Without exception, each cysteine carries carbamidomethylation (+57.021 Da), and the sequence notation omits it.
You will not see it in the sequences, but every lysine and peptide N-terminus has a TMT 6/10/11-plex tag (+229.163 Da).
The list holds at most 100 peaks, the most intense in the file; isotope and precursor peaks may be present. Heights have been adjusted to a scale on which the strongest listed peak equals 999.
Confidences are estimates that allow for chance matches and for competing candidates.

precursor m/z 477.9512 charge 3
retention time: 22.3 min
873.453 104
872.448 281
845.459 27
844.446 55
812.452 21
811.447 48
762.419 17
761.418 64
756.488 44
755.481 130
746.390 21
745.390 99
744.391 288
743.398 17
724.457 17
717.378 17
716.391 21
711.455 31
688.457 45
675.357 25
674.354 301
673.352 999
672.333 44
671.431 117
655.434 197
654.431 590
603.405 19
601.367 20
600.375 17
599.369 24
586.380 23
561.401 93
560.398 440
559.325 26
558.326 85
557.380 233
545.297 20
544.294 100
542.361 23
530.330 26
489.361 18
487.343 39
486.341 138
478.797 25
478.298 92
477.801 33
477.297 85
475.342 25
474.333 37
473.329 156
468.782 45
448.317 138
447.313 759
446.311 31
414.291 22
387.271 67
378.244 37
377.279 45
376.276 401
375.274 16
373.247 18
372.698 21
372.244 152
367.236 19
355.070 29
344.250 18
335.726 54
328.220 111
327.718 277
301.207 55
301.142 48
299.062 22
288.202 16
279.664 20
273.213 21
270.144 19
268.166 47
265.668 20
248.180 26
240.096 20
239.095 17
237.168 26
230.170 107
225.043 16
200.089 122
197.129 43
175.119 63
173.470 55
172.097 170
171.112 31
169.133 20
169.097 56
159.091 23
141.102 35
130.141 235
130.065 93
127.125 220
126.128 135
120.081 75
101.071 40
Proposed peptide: AAWDAQLAK
Reliability: 99%
Lower-ranked matches: none found
PTMs: only the fixed ones
Monoisotopic mass: 1430.8287 Da
Backbone bonds with an ion: 8 of 8
Protein's organism: Chlamydomonas reinhardtii
Observed mass: 1430.832 Da
Peak identities: 101.071 Imm-Q; 126.128 reporter ion; 127.125 reporter ion; 130.141 reporter ion; 159.091 Imm-W; 230.170 tag ion; 273.213 a1; 301.207 b1; 344.250 a2; 372.244 b2; 373.247 b2+i; 376.276 y1; 377.279 y1+i; 447.313 y2; 448.317 y2+i; 530.330 a3; 558.326 b3; 559.325 b3+i; 560.398 y3; 561.401 y3+i; 671.431 y4-NH3; 673.352 b4; 674.354 b4+i; 675.357 b4+2i; 688.457 y4; 716.391 a5; 744.391 b5; 745.390 b5+i; 746.390 b5+2i; 872.448 b6; 873.453 b6+i

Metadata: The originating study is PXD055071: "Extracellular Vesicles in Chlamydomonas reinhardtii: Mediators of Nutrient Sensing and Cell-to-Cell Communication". Organism of origin: Chlamydomonas reinhardtii. Sample conditions: material: extracellular vesicles from culture medium. Proteins were digested with trypsin. Fragmentation was carried out by HCD, with Orbitrap Fusion as the instrument.